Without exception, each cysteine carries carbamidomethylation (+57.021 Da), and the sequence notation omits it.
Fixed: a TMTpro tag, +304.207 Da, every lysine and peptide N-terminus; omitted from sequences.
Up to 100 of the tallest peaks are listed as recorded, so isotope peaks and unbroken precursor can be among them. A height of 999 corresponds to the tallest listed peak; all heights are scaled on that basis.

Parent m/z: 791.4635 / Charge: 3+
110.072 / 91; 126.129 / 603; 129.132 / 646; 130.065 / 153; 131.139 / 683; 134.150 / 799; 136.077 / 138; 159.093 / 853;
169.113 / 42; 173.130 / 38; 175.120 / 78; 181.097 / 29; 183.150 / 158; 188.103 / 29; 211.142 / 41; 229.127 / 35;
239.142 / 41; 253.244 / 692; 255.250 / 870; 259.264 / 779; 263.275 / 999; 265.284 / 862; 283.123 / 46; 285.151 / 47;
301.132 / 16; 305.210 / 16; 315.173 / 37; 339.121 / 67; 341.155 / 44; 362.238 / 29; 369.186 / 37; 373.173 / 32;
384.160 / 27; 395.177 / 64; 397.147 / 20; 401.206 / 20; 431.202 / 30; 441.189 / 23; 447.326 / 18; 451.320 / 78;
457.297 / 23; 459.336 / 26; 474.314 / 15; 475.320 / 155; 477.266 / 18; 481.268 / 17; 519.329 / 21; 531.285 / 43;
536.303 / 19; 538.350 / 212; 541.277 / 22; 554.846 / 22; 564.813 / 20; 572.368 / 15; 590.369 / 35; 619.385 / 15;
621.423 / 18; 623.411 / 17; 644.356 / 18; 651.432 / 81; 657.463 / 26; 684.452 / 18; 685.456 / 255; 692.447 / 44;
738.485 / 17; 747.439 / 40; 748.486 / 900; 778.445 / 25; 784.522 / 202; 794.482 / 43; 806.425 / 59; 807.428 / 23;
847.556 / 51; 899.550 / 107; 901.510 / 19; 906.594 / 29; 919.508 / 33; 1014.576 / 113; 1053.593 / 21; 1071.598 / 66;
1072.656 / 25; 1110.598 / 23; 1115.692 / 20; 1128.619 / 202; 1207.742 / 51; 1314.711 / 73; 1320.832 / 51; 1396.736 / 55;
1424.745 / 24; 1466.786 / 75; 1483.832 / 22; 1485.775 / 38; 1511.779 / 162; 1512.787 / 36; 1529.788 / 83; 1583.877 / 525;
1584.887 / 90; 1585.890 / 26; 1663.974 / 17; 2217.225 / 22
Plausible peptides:
- GDLSELPELHALTAGLK: 90%
Molecular formula: C94[13C]14H180N22[15N]4O32; Error: +3.3 ppm; Matched intensity: 23%
Peak annotations: 110.072 (imm. H) | 126.129 (tag reporter) | 129.132 (tag reporter) | 131.139 (tag reporter) | 134.150 (tag reporter) | 362.238 (b(1)) | 451.320 (y(1)) | 477.266 (b(2)) | 621.423 (y(3)) | 806.425 (b(5)) | 807.428 (b(5) iso1) | 901.510 (b(6)-H2O) | 906.594 (y(6)) | 919.508 (b(6)) | 1466.786 (b(11))

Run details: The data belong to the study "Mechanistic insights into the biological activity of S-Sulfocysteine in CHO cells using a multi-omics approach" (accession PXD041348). Sample from Cricetulus griseus. Experimental condition: run type: fraction series; strain: CHO-K1 GS; material: cells; extract: tryptic peptides, high pH reversed-phase fraction; fraction: fraction 3. Proteolytic enzyme: trypsin. Instrument used: timsTOF Pro.